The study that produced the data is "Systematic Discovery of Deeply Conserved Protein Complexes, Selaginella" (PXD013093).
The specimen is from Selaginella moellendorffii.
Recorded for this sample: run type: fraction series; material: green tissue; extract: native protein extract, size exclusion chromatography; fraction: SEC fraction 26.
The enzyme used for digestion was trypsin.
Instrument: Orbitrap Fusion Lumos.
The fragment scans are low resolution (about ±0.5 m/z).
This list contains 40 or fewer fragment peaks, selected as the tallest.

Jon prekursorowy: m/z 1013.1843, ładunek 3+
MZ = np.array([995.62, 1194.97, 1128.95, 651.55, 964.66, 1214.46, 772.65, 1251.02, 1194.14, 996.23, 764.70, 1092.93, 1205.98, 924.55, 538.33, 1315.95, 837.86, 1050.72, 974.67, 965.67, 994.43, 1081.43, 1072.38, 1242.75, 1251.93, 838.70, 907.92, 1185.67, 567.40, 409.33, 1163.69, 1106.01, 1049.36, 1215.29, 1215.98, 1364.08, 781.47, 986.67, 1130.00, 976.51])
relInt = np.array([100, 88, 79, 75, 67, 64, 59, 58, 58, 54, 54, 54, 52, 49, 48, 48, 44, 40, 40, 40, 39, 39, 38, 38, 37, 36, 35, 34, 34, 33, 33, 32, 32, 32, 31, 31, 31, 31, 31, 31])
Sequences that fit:
* NNPQLSYDETVQTAISALQSILLEDFK: 0.90
PTMs: none; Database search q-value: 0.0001; From protein: Proteasome subunit alpha type (SELMODRAFT_272088, D8T290)
Peak annotations: 409.33: y3; 538.33: y4; 567.40: b5; 651.55: y5; 764.70: y6; 781.47: b14(2+); 964.66: y8; 965.67: y8+i; 1072.38: b20-H2O(2+); 1081.43: b20(2+); 1092.93: y9; 1128.95: b21-H2O(2+); 1194.14: b22(2+); 1205.98: y10; 1251.02: b23(2+); 1364.08: y12